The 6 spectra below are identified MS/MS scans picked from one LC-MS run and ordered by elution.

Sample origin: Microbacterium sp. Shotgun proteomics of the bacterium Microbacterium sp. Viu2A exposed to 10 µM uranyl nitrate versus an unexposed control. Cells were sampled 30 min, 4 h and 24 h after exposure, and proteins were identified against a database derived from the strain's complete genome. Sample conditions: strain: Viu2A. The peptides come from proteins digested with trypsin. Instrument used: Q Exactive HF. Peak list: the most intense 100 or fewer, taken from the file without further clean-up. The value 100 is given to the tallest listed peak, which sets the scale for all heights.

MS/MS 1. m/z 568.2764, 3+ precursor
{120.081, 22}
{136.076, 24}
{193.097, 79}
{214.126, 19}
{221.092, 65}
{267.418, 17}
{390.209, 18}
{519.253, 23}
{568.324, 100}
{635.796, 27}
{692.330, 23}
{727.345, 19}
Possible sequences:
- GYVLDQGKDAHEGTGR (0.90)
Modified residues: none | Formula: C71H111N23O26 | Calculated mass: 1701.8071 Da | Matched intensity: 64% | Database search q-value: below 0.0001
Assigned peaks: 193.097: a2+; 221.092: b2+; 635.796: y12++; 136.076: Y immonium; 519.253: y5+; 692.330: y13++; 727.345: y7+; 390.209: y4+

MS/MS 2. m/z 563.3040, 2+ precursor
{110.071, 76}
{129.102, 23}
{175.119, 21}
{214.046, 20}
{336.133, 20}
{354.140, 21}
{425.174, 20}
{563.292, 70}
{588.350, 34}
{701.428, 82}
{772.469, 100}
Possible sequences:
- DTHALSQVVR (0.90)
Modified residues: none | Formula: C47H80N16O16 | Calculated mass: 1124.5938 Da | Matched intensity: 77% | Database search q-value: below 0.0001
Assigned peaks: 772.469: y7+; 701.428: y6+; 110.071: H immonium; 588.350: y5+; 354.140: b3+; 175.119: y1+; 425.174: b4+; 336.133: b3-H2O+

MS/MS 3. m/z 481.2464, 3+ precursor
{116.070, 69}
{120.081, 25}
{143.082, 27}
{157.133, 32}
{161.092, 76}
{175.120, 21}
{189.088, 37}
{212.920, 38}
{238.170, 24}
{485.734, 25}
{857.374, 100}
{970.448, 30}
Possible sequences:
- STVALIDDHESVR (0.90)
Modified residues: none | Formula: C60H100N18O23 | Calculated mass: 1440.7209 Da | Matched intensity: 57% | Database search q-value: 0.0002
Assigned peaks: 857.374: y7+; 161.092: a2+; 189.088: b2+; 970.448: y8+; 485.734: y8++; 175.120: y1+

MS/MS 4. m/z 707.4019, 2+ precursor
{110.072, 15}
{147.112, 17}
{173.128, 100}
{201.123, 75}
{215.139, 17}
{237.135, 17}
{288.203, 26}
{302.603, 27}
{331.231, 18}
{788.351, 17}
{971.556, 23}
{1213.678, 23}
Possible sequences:
- TVLENIQDGIAIK (0.90)
Modified residues: none | Formula: C62H108N16O21 | Calculated mass: 1412.7875 Da | Matched intensity: 68% | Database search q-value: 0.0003
Assigned peaks: 173.128: a2+; 201.123: b2+; 1213.678: y11+; 971.556: y9+; 331.231: y3+; 147.112: y1+

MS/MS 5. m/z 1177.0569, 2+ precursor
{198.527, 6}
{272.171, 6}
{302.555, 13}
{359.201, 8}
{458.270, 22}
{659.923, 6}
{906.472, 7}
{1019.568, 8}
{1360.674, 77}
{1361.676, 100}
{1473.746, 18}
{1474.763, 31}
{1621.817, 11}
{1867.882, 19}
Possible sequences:
- GGSGEVDMFLPEDIGYIDVSPR (0.90)
Modified residues: none | Formula: C103H157N25O36S | Calculated mass: 2352.0944 Da | Matched intensity: 75% | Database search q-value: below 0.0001
Assigned peaks: 1361.676: y12+ isotope; 1360.674: y12+; 458.270: y4+; 1473.746: y13+; 1019.568: y9+; 359.201: y3+; 906.472: y8+; 272.171: y2+

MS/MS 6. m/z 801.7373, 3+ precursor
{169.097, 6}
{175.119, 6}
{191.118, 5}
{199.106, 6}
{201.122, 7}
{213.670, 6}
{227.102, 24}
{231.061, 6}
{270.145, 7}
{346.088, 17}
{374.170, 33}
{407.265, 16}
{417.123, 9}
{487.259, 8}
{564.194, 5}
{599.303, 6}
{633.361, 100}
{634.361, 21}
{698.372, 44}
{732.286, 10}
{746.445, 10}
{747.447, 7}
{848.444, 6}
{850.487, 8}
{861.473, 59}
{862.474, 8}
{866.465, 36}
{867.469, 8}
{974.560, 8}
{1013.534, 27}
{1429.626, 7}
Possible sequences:
- VPATSIEPAFADDDIDIPEFLK (0.90)
Modified residues: none | Formula: C110H167N23O37 | Calculated mass: 2402.1893 Da | Matched intensity: 91% | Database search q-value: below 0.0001
Assigned peaks: 633.361: y5+; 861.473: y7+; 698.372: b7+; 866.465: b9+; 374.170: int PEF; 1013.534: b10+; 227.102: int EP; 634.361: y5+ isotope; 346.088: int DDD; 407.265: y3+; 746.445: y6+; 417.123: int ADDD; 862.474: y7+ isotope; 974.560: y8+; 487.259: int IPEF; 867.469: b9+ isotope; 747.447: y6+ isotope; 201.122: int SI; 270.145: int PAT; 231.061: int DD; 848.444: b9-H2O+; 169.097: int PA; 599.303: int PATSIE; 199.106: int EP-CO